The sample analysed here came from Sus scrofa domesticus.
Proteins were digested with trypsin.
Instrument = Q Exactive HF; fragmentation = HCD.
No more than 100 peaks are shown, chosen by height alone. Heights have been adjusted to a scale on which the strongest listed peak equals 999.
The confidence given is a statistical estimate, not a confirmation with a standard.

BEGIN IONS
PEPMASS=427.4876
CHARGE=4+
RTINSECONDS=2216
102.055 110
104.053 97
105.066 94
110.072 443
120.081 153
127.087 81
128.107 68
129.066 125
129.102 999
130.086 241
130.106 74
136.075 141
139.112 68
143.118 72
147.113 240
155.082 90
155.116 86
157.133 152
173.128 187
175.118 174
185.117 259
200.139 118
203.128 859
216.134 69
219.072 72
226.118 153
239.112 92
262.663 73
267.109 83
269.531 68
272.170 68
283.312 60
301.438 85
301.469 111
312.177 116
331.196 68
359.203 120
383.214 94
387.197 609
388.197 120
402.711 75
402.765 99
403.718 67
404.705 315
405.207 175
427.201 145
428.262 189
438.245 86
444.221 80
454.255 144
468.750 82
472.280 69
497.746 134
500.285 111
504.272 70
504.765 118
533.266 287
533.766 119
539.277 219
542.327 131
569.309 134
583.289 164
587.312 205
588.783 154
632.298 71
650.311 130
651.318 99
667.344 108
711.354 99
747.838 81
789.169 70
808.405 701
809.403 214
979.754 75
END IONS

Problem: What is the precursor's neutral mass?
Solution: 1705.921 Da. Working: subtract the proton mass 1.00728 from the m/z, then multiply by 4.

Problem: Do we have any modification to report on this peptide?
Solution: No modifications to list.

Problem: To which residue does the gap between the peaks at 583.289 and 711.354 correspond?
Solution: It works out to 128.065, which fits glutamine (Q) (residue mass 128.059).

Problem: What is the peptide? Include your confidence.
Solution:
1. RTEISIAKPQEAAHR (firm, 99%)

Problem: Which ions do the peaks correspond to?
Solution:
* 102.055 = imm(E)
* 110.072 = imm(H)
* 175.118 = y1
* 312.177 = y2
* 359.203 = a3
* 383.214 = y3
* 387.197 = b3
* 388.197 = b3+i
* 404.705 = y7^2
* 405.207 = y7^2+i
* 454.255 = y4
* 468.750 = y8^2
* 500.285 = b4
* 504.272 = y9^2
* 569.309 = b5-18
* 583.289 = y5
* 587.312 = b5
* 711.354 = y6
* 808.405 = y7
* 809.403 = y7+i

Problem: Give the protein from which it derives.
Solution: Septin-9 isoform b (A0A480MI58), residues 319 to 333 (shared; other genes: 12).

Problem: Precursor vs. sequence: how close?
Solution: A theoretical m/z of 427.4879 puts the error at -0.6 ppm.